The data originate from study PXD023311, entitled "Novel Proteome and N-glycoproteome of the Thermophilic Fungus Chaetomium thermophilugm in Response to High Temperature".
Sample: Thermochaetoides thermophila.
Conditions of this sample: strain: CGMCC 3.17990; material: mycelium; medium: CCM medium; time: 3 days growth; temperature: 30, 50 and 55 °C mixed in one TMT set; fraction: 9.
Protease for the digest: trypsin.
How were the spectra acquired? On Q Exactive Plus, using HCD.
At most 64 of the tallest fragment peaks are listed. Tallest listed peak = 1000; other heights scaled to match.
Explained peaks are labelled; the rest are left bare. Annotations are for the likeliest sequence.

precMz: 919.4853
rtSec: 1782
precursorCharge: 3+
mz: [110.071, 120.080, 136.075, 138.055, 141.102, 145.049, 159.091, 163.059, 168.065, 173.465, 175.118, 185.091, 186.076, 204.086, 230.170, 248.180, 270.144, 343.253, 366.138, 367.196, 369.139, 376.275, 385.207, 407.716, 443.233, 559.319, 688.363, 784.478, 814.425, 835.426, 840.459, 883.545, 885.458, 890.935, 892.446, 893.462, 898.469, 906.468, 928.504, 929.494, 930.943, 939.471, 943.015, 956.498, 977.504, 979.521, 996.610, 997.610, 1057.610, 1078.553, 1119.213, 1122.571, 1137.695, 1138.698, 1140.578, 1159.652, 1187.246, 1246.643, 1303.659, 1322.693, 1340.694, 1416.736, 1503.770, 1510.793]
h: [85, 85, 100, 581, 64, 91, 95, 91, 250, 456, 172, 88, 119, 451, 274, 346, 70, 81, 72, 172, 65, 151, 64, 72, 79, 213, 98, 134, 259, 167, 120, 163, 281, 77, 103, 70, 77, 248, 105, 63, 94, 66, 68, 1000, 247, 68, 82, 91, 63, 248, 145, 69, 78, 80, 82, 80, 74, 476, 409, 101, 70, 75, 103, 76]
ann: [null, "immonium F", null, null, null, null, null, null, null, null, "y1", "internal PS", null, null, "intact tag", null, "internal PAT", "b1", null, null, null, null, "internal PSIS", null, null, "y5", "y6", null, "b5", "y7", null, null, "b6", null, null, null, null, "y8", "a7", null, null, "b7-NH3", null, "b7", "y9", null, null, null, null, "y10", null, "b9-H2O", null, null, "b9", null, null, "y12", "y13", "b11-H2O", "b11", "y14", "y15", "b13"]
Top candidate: [TMT6plex]-LNNQDAAPSISLGPATAAFEPSSLR [secure]
Molecular formula: C117[13C]4H195N32[15N]O40
Theoretical neutral mass: 2755.4344 Da
Precursor mass error: -0.1 ppm
Bond coverage: 16 of 24
Protein's organism: Chaetomium thermophilum
Observed mass: 2755.434 Da
Order not shown by the fragments: N2-D5, P8-S9, P14-A15, P21-L24